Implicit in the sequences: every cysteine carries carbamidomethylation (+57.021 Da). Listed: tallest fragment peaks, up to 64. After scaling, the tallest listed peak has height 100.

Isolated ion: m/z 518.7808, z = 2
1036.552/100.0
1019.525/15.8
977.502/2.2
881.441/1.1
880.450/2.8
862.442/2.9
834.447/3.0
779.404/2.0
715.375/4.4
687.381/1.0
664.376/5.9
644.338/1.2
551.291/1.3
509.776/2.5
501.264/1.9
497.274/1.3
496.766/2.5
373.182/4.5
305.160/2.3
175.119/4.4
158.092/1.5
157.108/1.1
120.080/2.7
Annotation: 175.12 y1 +R, 551.29 y5, 664.38 y6 +L, 779.40 y7 +D, 880.45 y8 +T, 373.18 b3 +RTD, 644.34 b6 +LTG, 715.38 b7 +A, 862.44 b8 +F, 157.11 y1-H2O, 158.09 y1-NH3, 305.16 y2-NH3, 687.38 a7, 834.45 a8, 509.78 precursor-H2O^2, 1036.55 precursor, 120.08 immonium F
Best match: RTDLTGAFR
P(correct): 0.99
Modified residues: none; Formula: C44H73N15O14; Monoisotopic mass: 1035.5461 Da; Precursor error: +0.9 ppm; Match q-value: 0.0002; Order not shown by the fragments: T5-G6

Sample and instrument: Protease: trypsin. MS/MS acquired on Orbitrap Fusion Lumos.